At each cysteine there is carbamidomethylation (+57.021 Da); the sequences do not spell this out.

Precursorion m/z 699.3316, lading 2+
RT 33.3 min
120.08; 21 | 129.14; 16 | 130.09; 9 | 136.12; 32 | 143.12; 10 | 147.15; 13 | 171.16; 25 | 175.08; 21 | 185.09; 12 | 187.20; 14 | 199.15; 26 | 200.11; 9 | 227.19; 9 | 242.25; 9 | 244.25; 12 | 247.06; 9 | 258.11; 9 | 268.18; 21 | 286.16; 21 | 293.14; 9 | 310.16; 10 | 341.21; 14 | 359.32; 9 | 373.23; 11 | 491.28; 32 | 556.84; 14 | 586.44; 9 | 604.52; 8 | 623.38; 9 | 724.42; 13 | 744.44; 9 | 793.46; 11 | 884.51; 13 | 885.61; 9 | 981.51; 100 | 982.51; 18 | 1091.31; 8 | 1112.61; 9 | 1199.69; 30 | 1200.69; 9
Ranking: {"VVSMPCTSVFDR": "99%"}
Calculated mass: 1396.6479 Da | Matched intensity: 61% | Bond coverage: 7 of 11 | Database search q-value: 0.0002 | Source protein: Transketolase (tkt, P57195) | Neutral mass: 1396.649 Da | Stretches of unproven order: S8-D11
What each peak is: 981.51 [y8] | 491.28 [y8(2+)] | 1199.69 [y10] | 199.15 [b2] | 171.16 [a2] | 286.16 [b3] | 175.08 [y1] | 120.08 [imm F] | 268.18 [b3-H2O] | 982.51 [y8 13C] | 556.84 [y9(2+)] | 724.42 [y6] | 884.51 [y7] | 258.11 [a3] | 1200.69 [y10 13C] | 1112.61 [y9] | 885.61 [y7 13C] | 623.38 [y5]

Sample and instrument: The origin of the sample is Buchnera aphidicola str. APS (Acyrthosiphon pisum). Sample conditions: strain: APS (symbiont of Acyrthosiphon pisum); material: Buchnera cells isolated from pea aphids; host: Acyrthosiphon pisum line LSR1, 4th instar. The peptides result from digestion with trypsin. Analysis was carried out on Orbitrap Fusion. Fragment tolerance: 0.5 m/z.